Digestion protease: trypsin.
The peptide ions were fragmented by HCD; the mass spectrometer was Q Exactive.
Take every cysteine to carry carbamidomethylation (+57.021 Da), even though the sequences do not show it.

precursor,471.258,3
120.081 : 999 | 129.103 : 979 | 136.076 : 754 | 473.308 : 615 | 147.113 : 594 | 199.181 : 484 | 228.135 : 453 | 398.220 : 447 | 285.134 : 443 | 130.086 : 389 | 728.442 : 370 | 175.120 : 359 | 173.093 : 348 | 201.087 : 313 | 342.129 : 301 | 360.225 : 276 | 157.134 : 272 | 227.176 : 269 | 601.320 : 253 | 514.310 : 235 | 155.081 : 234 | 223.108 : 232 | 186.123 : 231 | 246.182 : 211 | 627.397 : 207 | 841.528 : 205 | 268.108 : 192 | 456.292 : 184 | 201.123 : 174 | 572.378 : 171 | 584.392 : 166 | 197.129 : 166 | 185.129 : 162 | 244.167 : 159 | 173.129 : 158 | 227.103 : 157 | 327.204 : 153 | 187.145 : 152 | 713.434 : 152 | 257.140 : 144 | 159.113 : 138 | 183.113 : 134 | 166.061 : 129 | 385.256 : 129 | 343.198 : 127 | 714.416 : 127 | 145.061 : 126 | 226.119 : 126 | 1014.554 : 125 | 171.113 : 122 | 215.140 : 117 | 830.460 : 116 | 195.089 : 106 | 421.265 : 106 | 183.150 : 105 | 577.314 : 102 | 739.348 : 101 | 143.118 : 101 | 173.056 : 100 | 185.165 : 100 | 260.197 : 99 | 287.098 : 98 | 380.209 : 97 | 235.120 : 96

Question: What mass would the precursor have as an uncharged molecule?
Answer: Multiplying (m/z − 1.00728) by 3 gives a neutral mass of 1410.752 Da.

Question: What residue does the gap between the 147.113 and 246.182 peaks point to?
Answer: That is a gap of 99.069, so it matches valine (V) (residue mass 99.068).

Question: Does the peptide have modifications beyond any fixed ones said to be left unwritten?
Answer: No, there is none to report.

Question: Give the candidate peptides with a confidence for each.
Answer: LFHPEDTVINVK
Assignment confidence: very strong
Close rivals: none found

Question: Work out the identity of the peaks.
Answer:
| m/z | ion |
|---|---|
| 147.113 | y1 +K |
| 246.182 | y2 +V |
| 360.225 | y3 +N |
| 473.308 | y4 +I |
| 572.378 | y5 +V |
| 1014.554 | y9 |
| 398.220 | b3 +LFH |
| 739.348 | b6 +PED |
| 129.103 | y1-18 |
| 130.086 | y1-17 |
| 343.198 | y3-17 |
| 380.209 | b3-18 |
| 327.204 | internal VIN |
| 342.129 | internal PED |
| 120.081 | immonium F |

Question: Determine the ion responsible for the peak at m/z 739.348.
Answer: You are looking at b6 at m/z 739.348, which corresponds to the first 6 residues (LFHPED), charge 1+.

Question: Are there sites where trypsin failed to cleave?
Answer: Zero missed sites.